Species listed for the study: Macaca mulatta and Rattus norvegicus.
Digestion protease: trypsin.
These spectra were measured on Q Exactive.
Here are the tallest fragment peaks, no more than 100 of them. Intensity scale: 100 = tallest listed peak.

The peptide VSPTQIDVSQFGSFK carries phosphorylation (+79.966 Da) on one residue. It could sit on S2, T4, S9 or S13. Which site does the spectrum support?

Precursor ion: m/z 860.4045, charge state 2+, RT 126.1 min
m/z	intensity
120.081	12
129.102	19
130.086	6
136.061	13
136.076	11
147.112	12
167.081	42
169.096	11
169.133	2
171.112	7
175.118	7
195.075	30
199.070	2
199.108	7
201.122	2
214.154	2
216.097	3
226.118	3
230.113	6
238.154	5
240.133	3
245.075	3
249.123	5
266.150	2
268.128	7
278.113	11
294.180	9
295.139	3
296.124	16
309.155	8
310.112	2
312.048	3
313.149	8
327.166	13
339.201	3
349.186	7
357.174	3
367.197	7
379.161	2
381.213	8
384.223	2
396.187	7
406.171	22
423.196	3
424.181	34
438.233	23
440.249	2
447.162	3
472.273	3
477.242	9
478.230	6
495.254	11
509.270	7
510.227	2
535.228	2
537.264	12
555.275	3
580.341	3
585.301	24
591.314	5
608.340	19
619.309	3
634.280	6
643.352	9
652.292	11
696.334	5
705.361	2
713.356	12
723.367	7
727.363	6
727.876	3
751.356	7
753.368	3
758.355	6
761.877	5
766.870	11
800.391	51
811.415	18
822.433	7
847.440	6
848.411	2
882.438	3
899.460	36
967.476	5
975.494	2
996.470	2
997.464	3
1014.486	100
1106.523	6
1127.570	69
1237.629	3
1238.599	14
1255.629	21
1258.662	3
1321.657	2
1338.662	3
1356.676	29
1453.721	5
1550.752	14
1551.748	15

The site that agrees with y13++ at 727.363, y12 at 1356.676 and y13 at 1453.721 is S2 and not T4. The assignment to S2 agrees with y7 at 800.391, y9 at 1014.486 and y10 at 1127.570, while the assignment to S9 does not. Agreement with y7 at 800.391, y9 at 1014.486 and y10 at 1127.570 is found for S2 but not for S13. The residue carrying it is S2: VS[+79.9663]PTQIDVSQFGSFK.

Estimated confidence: 0.99
Interpreted peaks:
| m/z | ion |
|---|---|
| 120.081 | imm F |
| 129.102 | y1-H2O |
| 130.086 | y1-NH3 |
| 147.112 | y1 |
| 169.096 | b2-H3PO4 |
| 171.112 | int. PT-CO |
| 199.108 | int. PT |
| 216.097 | int. SQ |
| 230.113 | int. TQ |
| 266.150 | b3-H3PO4 |
| 294.180 | y2 |
| 309.155 | int. PTQ-H2O |
| 327.166 | int. PTQ |
| 357.174 | int. QID |
| 367.197 | b4-H3PO4 |
| 381.213 | y3 |
| 438.233 | y4 |
| 440.249 | int. PTQI |
| 447.162 | b4-H2O |
| 495.254 | b5-H3PO4 |
| 555.275 | int. PTQID |
| 585.301 | y5 |
| 608.340 | b6-H3PO4 |
| 619.309 | y11-H2O++ |
| 696.334 | y6-NH3 |
| 713.356 | y6 |
| 723.367 | b7-H3PO4 |
| 727.363 | y13++ |
| 761.877 | y14-H3PO4++ |
| 800.391 | y7 |
| 811.415 | precursor-H3PO4++ |
| 822.433 | b8-H3PO4 |
| 882.438 | y8-NH3 |
| 899.460 | y8 |
| 996.470 | y9-H2O |
| 997.464 | y9-NH3 |
| 1014.486 | y9 |
| 1127.570 | y10 |
| 1238.599 | y11-NH3 |
| 1255.629 | y11 |
| 1338.662 | y12-H2O |
| 1356.676 | y12 |
| 1453.721 | y13 |